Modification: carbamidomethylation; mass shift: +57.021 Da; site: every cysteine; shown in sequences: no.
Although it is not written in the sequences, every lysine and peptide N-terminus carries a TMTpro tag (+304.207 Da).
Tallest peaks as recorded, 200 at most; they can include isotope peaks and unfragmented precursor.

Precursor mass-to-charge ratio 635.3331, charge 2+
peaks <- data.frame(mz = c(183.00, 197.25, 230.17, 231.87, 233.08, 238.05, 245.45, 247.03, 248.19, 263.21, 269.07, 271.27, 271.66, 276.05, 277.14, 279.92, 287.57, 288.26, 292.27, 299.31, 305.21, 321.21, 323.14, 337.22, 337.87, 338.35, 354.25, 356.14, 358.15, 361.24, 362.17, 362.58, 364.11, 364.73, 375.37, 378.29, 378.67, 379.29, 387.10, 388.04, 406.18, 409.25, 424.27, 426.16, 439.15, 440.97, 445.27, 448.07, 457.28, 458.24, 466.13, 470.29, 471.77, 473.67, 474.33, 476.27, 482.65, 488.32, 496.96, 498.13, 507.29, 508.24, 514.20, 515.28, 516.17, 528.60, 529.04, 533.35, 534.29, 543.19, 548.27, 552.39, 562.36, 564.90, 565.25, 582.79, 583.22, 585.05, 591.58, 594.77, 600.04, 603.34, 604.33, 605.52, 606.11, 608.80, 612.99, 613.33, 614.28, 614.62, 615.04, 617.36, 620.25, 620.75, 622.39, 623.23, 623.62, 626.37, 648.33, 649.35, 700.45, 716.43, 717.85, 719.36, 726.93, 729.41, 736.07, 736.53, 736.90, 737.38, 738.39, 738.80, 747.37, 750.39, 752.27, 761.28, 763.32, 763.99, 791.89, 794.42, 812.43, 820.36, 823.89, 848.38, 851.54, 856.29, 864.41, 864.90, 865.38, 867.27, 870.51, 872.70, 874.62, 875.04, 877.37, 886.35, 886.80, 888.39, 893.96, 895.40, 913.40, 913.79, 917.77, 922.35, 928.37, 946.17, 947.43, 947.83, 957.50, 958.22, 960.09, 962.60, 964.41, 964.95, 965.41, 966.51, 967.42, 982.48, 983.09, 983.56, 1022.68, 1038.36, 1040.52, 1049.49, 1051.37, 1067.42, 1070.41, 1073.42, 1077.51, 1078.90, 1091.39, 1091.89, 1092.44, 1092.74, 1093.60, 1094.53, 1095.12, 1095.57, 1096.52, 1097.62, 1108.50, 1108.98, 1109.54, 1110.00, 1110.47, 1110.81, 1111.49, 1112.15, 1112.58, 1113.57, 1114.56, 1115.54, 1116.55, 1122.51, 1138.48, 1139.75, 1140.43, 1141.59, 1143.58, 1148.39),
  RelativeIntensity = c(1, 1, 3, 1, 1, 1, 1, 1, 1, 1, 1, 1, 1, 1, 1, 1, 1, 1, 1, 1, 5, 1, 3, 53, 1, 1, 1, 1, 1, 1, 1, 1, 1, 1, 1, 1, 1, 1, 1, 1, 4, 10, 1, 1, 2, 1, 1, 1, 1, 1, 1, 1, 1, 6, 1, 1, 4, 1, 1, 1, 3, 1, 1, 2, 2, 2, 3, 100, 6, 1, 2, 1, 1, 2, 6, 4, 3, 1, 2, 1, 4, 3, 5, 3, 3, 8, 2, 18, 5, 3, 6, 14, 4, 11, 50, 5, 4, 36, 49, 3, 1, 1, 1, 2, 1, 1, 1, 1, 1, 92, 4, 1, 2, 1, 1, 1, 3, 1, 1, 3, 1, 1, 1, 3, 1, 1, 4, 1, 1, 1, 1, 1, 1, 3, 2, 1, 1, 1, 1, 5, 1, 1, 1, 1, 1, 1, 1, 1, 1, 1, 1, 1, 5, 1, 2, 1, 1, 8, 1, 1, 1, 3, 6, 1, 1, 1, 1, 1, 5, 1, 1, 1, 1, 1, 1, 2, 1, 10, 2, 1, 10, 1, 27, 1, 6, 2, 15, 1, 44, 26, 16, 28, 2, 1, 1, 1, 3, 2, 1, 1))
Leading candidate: TTDDGTSIR - 99%
Modifications: only the fixed ones
Theoretical neutral mass: 1268.6533 Da
Mass error: -1.3 ppm
Cleavages seen: 8 of 8
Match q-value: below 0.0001
Neutral mass: 1268.652 Da
Order not fixed by the main ion series: none
Annotated peaks: {"406.18": "b(1)", "507.29": "b(2)", "533.35": "y(5)", "534.29": "y(5) M+1", "604.33": "b(3)-H2O", "622.39": "b(3)", "623.23": "b(3) M+1", "626.37": "p-H2O++", "648.33": "y(6)", "649.35": "y(6) M+1", "737.38": "b(4)", "738.39": "b(4) M+1", "763.32": "y(7)", "794.42": "b(5)", "864.41": "y(8)", "895.40": "b(6)", "964.41": "b(7)-H2O", "982.48": "b(7)", "1077.51": "b(8)-H2O", "1095.57": "b(8)", "1096.52": "b(8) M+1"}

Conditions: Sample from Streptomyces formicae. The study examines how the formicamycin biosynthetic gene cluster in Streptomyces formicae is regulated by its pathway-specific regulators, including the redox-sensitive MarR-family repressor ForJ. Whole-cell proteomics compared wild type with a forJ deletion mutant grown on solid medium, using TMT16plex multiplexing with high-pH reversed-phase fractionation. Sample details: material: whole-cell biomass; medium: SFM agar; time: 5 days growth. Protease used: trypsin. Fragment spectra were generated by CID and measured on Orbitrap Eclipse. Expect fragment mass errors of up to 0.5 m/z.